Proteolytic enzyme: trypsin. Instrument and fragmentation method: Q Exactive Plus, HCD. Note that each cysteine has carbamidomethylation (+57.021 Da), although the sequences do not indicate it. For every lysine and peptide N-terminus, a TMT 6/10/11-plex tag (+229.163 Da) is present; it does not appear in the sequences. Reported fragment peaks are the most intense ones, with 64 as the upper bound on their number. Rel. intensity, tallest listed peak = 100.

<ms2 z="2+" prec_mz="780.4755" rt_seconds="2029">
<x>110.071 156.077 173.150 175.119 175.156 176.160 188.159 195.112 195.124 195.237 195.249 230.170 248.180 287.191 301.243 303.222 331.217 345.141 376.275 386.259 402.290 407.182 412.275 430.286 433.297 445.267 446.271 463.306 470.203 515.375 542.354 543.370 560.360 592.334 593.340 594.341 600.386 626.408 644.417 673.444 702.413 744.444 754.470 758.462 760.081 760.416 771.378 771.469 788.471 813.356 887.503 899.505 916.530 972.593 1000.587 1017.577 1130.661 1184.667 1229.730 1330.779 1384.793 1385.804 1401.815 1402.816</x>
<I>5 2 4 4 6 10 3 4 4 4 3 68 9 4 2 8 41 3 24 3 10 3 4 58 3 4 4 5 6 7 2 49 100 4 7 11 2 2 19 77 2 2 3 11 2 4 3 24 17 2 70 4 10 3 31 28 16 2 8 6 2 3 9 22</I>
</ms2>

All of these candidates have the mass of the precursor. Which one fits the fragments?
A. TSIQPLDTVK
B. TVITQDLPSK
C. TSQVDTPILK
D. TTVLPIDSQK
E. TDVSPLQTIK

TVITQDLPSK, labeled B. A count of matched b and y ions gives 4 for A, 16 for B, 5 for C, 6 for D and 4 for E.

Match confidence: near certain, 99%
Annotated peaks: y3 560.360 | y4 673.444 | b6 887.503 | tag ion 230.170 | b2 430.286 | b3 543.370 | b1 331.217 | b7 1000.587 | y7 1017.577 | y1 376.275 | p-18(2+) 771.469 | b4 644.417 | y5 788.471 | y8 1130.661 | y6 916.530 | a2 402.290 | y9 1229.730 | a1 303.222 | a3 515.375 | y2 463.306 | y6-17 899.505 | b2-18 412.275 | a7 972.593 | b5-18 754.470 | int(TQD) 345.141 | b9 1184.667 | b4-18 626.408 | y3-18 542.354